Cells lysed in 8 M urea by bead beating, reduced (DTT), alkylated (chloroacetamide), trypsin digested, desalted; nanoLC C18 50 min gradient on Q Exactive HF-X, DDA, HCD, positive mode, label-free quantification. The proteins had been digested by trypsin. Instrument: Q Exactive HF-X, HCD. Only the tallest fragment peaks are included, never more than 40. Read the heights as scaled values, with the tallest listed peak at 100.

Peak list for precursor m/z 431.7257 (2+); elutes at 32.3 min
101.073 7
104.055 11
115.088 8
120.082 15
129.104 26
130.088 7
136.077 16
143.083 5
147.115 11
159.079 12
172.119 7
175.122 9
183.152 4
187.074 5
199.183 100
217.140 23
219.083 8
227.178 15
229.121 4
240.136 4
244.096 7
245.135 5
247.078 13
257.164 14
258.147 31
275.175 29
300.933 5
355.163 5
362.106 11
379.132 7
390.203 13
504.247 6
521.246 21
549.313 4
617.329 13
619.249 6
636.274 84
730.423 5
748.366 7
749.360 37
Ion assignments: y1 +K 147.115 | y2 +Q 275.175 | y3 +D 390.203 | y4 +M 521.246 | y5 +D 636.274 | y6 +I 749.360 | b2 +II 227.178 | y1-H2O 129.104 | y1-NH3 130.088 | y2-H2O 257.164 | y2-NH3 258.147 | y5-NH3 619.249 | a2 199.183 | internal DM-CO 219.083 | internal ID 229.121 | internal DQ 244.096 | internal DM 247.078 | internal DMD 362.106 | immonium Q 101.073 | immonium M 104.055
Top hit: IIDMDQK - 99%
Elemental formula: C36H63N9O13S
Calculated mass: 861.4266 Da
Precursor mass error: +11.9 ppm
Backbone bonds with an ion: 6 of 6
Order not shown by the fragments: none